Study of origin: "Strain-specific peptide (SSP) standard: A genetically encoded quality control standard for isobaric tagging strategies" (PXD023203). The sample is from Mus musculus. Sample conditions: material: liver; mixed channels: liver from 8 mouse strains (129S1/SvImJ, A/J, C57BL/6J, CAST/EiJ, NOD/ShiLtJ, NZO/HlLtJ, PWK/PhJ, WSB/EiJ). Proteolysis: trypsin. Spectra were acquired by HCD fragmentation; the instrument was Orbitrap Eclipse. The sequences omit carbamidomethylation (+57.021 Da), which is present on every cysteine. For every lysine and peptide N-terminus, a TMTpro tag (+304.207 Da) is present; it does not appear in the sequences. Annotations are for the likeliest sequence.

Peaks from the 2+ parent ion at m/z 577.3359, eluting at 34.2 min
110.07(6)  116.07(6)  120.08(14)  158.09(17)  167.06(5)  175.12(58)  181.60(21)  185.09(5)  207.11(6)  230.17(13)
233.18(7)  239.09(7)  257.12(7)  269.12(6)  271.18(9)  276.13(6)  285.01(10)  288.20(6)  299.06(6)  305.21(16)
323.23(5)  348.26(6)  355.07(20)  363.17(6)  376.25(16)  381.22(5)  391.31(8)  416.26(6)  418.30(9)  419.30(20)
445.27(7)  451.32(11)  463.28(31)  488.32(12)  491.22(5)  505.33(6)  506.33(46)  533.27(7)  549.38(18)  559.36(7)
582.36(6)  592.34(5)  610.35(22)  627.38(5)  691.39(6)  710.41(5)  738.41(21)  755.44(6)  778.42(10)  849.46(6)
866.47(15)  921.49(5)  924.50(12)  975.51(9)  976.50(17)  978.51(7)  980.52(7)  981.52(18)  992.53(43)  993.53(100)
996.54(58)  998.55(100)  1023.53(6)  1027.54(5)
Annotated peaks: F immonium (120.08), y1-NH3 (158.09), y1 (175.12), y2-NH3 (271.18), y2 (288.20), intact tag (305.21), a1 (348.26), int SFQ (363.17), b1 (376.25), y3 (416.26), b2-H2O (445.27), b2 (463.28), int SFQQ (491.22), a3 (582.36), b3-H2O (592.34), b3 (610.35), y5 (691.39), a4 (710.41), b4 (738.41), y6 (778.42), b5 (866.47)
ID: ASFQQLR
Confidence in the match: very strong
Theoretical neutral mass: 1152.6576 Da | Error: -0.3 ppm | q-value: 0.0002 | From protein: Kynurenine formamidase (Afmid, Q8K4H1) | Position in protein: 269-275 | Observed mass: 1152.657 Da